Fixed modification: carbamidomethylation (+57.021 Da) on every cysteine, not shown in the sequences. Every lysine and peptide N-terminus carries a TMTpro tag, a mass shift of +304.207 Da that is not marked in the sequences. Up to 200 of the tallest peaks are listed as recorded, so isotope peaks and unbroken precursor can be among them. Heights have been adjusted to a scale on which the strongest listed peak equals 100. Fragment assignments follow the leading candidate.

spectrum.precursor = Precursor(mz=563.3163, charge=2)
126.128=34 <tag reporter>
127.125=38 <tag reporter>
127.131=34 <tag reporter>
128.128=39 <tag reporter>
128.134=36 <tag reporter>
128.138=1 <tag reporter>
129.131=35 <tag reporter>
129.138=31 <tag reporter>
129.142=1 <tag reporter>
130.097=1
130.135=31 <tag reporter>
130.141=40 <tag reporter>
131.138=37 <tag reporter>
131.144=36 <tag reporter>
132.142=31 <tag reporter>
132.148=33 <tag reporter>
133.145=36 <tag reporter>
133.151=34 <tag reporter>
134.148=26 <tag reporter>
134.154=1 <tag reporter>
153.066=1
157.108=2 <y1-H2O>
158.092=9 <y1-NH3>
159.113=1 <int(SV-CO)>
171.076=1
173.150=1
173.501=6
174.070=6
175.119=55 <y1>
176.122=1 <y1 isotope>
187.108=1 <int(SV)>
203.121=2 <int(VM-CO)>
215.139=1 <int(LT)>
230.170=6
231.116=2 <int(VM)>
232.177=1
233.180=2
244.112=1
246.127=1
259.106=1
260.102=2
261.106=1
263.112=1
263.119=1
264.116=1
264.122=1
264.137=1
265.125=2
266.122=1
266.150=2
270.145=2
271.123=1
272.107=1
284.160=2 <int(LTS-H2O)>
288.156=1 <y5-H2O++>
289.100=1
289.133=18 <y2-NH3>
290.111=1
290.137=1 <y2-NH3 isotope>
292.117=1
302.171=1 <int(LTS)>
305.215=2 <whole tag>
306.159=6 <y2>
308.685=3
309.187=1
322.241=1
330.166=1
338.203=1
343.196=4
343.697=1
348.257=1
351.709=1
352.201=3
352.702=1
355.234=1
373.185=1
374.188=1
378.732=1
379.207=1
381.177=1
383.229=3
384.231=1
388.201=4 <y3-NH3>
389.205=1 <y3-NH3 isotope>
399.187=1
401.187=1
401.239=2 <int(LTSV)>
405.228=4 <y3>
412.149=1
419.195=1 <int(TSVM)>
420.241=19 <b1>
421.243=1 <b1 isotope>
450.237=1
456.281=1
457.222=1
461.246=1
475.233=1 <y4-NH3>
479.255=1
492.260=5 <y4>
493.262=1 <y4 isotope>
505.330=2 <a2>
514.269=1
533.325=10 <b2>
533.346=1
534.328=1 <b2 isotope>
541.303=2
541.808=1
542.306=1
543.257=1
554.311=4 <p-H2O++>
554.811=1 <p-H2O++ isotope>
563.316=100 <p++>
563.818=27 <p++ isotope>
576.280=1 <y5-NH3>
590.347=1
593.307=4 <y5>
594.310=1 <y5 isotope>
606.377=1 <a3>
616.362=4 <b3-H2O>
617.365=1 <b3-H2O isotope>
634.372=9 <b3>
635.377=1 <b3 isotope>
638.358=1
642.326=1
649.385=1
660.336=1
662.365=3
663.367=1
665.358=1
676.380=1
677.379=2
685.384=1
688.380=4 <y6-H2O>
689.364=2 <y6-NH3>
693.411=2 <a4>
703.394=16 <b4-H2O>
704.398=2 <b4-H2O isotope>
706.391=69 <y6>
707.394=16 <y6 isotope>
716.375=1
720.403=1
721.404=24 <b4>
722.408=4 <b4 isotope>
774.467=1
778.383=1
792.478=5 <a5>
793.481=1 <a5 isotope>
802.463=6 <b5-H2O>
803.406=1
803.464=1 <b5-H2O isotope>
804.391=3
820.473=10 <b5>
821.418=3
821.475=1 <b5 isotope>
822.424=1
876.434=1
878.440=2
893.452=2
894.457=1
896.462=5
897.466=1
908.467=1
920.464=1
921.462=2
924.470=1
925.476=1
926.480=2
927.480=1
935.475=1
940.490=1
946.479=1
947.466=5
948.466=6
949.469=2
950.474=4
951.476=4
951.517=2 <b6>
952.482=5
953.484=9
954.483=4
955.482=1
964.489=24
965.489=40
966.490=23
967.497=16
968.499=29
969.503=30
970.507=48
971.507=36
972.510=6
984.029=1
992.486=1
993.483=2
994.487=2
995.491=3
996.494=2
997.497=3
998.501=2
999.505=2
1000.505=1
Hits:
1. DLTSVMR - confident, 99%
PTMs: only the fixed ones
Formula: C41[13C]7H85N11[15N]2O15S
Monoisotopic mass: 1124.6184 Da
Precursor error: -0.3 ppm
Backbone bonds with an ion: 6 of 6
Taxon: Rattus norvegicus
Neutral mass: 1124.618 Da

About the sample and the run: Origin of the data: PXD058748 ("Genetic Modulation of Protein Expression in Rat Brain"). organism=Rattus norvegicus. The sample: material: whole brain. Enzyme: trypsin. The peptide ions were fragmented by HCD; the mass spectrometer was Orbitrap Fusion.